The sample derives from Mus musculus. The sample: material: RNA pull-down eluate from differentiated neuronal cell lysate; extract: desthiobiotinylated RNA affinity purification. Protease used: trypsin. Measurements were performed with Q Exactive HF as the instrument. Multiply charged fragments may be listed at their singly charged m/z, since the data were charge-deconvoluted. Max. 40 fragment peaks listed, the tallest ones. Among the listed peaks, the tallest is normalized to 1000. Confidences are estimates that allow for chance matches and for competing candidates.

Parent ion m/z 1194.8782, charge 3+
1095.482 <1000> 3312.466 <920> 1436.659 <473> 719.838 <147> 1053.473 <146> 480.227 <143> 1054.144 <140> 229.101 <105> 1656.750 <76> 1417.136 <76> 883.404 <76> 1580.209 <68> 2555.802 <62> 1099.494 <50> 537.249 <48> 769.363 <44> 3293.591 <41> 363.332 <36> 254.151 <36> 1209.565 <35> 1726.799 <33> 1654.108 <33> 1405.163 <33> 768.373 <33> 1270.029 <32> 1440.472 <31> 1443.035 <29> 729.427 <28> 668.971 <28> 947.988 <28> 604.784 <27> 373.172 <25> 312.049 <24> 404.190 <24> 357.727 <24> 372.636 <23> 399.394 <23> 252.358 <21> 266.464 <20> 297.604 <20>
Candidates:
  GTIPGPPMGPGPAMGPEGAANMGTPMIPDN(+0.98)GAVHNDR (confidence 60%)
What each peak is:
1095.482 <1000> [y10] 3312.466 <920> [unknown] 1436.659 <473> [y13] 719.838 <147> [unknown] 1053.473 <146> [unknown] 480.227 <143> [internal PGPPM] 1054.144 <140> [unknown] 229.101 <105> [internal PM] 1656.750 <76> [unknown] 1417.136 <76> [unknown] 883.404 <76> [y8] 1580.209 <68> [unknown] 2555.802 <62> [unknown] 1099.494 <50> [unknown] 537.249 <48> [internal PGPPMG] 769.363 <44> [y14^2] 3293.591 <41> [unknown] 363.332 <36> [unknown] 254.151 <36> [b3-H2O] 1209.565 <35> [unknown] 1726.799 <33> [unknown] 1654.108 <33> [unknown] 1405.163 <33> [unknown] 768.373 <33> [y7] 1270.029 <32> [unknown] 1440.472 <31> [unknown] 1443.035 <29> [unknown] 729.427 <28> [unknown] 668.971 <28> [unknown] 947.988 <28> [unknown] 604.784 <27> [y11^2] 373.172 <25> [unknown] 312.049 <24> [unknown] 404.190 <24> [y3] 357.727 <24> [unknown] 372.636 <23> [unknown] 399.394 <23> [unknown] 252.358 <21> [unknown] 266.464 <20> [unknown] 297.604 <20> [unknown]